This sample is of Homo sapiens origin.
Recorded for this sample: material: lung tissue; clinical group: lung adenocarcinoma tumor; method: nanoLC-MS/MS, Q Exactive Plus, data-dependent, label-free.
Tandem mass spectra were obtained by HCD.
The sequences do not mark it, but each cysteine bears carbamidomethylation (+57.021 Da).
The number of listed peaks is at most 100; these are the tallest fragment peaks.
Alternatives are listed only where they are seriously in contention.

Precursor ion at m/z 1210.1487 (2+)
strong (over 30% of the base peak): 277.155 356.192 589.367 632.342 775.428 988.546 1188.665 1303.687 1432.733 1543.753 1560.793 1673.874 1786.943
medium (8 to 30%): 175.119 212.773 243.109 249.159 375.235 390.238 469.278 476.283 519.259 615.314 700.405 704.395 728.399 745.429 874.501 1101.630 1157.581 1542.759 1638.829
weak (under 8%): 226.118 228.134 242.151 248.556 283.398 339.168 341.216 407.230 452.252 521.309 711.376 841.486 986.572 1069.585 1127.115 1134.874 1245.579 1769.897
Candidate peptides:
1. IYLNQLLQEDSLNVADLTSLR isolated at M+1 (prob. 0.90)
Mods: none
Calculated monoisotopic mass: 2417.2802 Da
Backbone bonds with an ion: 17 of 20
Neutral mass: 2418.283 Da (M+1 peak)
Order taken from the database: I1-Y2, N4-Q5, S19-L20
What each peak is:
| m/z | ion |
|---|---|
| 175.119 | y1 |
| 228.134 | internal-LN |
| 242.151 | internal-QL |
| 243.109 | internal-NQ |
| 249.159 | a2 |
| 277.155 | b2 |
| 356.192 | internal-LNQ |
| 375.235 | y3 |
| 390.238 | b3 |
| 469.278 | internal-LNQL |
| 476.283 | y4 |
| 519.259 | internal-YLNQ |
| 589.367 | y5 |
| 615.314 | b5-17 |
| 632.342 | b5 |
| 704.395 | y6 |
| 728.399 | b6-17 |
| 745.429 | b6 |
| 775.428 | y7 |
| 841.486 | b7-17 |
| 874.501 | y8 |
| 986.572 | b8 |
| 988.546 | y9 |
| 1101.630 | y10 |
| 1188.665 | y11 |
| 1303.687 | y12 |
| 1432.733 | y13 |
| 1543.753 | y14-17 |
| 1560.793 | y14 |
| 1673.874 | y15 |
| 1786.943 | y16 |